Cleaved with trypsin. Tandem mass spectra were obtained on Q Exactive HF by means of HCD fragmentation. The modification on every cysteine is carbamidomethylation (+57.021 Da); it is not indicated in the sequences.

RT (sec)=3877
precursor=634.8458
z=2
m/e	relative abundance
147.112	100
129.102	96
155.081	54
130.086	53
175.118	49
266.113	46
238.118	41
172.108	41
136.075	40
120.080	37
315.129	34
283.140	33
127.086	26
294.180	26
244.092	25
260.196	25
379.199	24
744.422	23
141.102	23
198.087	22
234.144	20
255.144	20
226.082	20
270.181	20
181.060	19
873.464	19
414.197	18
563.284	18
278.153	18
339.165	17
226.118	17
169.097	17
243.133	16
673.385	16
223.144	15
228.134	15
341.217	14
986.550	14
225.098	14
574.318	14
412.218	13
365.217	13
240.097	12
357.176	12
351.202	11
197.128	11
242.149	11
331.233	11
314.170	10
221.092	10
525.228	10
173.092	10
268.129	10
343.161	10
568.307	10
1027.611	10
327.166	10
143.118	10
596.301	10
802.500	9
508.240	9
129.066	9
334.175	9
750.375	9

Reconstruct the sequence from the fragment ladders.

The uncharged mass of the precursor at m/z 634.8458 (2+) is 1267.677 Da.

y series, reading in from the C-terminus, initial value water plus a proton (19.018):
y1 147.112: +128.094 = K
y2 260.196: +113.084 = L/I
y3 331.233: +71.037 = A
y5 574.318: +243.085 = maybe D + Q, or E + N, or G + W; order not shown
y6 673.385: +99.067 = V
y7 744.422: +71.037 = A
y8 873.464: +129.042 = E
y9 986.550: +113.086 = L/I
Going from the last y ion to the whole peptide (MH+): 282.13 = a gap, left open

Reading the b ions from the N-terminus, with a proton (1.007) as the start:
b(n) 155.081: +154.074 = maybe G + P; order not shown
b(n) 283.140: +128.059 = Q
b(n) 596.301: +313.161 = a gap, left open

These singly charged ions give only part of the sequence: <154.074>QLEAV<243.085>ALK. I and L are not distinguished.

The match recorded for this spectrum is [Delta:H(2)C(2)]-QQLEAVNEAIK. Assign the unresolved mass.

154.074 = [Delta:H(2)C(2)]-Q (calculated 154.074)
243.085 = NE (calculated 243.086)
Whole peptide: calculated 1267.677 Da, measured 1267.677.

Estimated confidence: 85%
Identified fragments:
ion	m/z
y1+	147.112
y2+	260.196
y3+	331.233
y5+	574.318
y6+	673.385
y7+	744.422
y8+	873.464
y9+	986.550
b1+	155.081
b2+	283.140
b5+	596.301
y1-H2O+	129.102
y1-NH3+	130.086
b2-NH3+	266.113
b3-NH3+	379.199
b4-NH3+	508.240
a1+	127.086
a2+	255.144
a5+	568.307
internal LEA	314.170
internal NEA	315.129
internal VNE	343.161
internal EAVN	414.197